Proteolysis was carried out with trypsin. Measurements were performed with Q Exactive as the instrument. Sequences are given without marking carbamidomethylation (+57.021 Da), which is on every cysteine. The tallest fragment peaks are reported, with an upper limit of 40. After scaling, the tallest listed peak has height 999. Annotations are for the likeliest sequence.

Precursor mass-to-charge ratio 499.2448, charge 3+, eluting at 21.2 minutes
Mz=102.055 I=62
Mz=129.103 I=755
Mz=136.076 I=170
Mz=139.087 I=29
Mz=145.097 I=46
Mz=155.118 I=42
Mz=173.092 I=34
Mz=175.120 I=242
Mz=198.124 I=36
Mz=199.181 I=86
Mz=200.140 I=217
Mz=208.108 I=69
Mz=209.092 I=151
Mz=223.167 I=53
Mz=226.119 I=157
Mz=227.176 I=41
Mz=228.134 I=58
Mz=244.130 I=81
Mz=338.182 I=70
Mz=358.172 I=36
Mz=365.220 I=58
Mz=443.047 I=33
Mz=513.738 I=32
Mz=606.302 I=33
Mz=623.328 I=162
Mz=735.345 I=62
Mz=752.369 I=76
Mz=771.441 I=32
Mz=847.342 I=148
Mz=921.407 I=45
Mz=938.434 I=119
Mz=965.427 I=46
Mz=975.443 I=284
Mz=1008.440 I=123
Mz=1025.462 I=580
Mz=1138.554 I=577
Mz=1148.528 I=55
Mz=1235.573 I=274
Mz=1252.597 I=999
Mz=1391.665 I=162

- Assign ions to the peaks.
  102.055 immonium E
136.076 immonium Y
175.120 y1
200.140 internal NL-CO
226.119 b2-H2O
228.134 internal NL
244.130 b2
338.182 y2
358.172 b3
606.302 y4-NH3
623.328 y4
735.345 y5-NH3
752.369 y5
921.407 y7-NH3
938.434 y7
1008.440 y8-NH3
1025.462 y8
1138.554 y9
1235.573 y10-NH3
1252.597 y10

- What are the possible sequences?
  DKNLSGEEERYR (0.99)